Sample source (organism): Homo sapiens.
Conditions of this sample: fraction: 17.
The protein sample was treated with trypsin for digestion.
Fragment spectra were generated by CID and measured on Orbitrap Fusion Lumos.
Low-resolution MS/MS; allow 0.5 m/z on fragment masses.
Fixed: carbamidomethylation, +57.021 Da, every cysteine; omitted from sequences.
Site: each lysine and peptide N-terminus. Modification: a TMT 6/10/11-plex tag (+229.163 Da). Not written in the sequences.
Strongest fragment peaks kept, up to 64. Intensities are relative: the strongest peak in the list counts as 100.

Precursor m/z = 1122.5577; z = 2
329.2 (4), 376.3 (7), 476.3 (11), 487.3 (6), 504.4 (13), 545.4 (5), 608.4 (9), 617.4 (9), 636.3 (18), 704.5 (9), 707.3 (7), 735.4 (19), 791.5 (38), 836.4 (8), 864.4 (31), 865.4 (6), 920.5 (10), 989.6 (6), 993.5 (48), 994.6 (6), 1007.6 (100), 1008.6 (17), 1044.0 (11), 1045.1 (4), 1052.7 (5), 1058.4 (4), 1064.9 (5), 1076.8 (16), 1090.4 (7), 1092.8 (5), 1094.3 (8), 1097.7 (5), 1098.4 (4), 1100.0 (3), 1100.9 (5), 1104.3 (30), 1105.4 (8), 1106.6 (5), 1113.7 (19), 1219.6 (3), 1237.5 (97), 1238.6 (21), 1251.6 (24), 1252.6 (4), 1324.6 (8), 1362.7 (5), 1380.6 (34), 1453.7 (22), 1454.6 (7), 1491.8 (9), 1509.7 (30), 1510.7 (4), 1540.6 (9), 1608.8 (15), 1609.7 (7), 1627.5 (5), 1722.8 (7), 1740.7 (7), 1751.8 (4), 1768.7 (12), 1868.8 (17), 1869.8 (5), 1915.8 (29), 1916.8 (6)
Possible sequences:
1) VFCVEEEDSESSLQK, probability 99%
Monoisotopic mass: 2243.1033 Da; Precursor error: -1.1 ppm; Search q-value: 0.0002; Protein match: Ribosomal RNA processing protein 1 homolog B (RRP1B, Q14684); Residues: 384-398; Protein's organism: Homo sapiens; Measured neutral mass: 2243.101 Da
Ion assignments: b1 329.2, y1 376.3, b2 476.3, y2-NH3 487.3, y2 504.4, a3 608.4, y3 617.4, b3 636.3, y4 704.5, a4 707.3, b4 735.4, y5 791.5, a5 836.4, b5 864.4, b5+i 865.4, y6 920.5, y7-H2O 989.6, b6 993.5, b6+i 994.6, y7 1007.6, y7+i 1008.6, p-H2O²⁺ 1113.7, b8-H2O 1219.6, b8 1237.5, b8+i 1238.6, y9 1251.6, y9+i 1252.6, b9 1324.6, y10-H2O 1362.7, y10 1380.6, b10 1453.7, b10+i 1454.6, y11 1509.7, y11+i 1510.7, b11 1540.6, y12 1608.8, b13-H2O 1722.8, b13 1740.7, y13-NH3 1751.8, y13 1768.7, b14 1868.8, b14+i 1869.8, y14 1915.8, y14+i 1916.8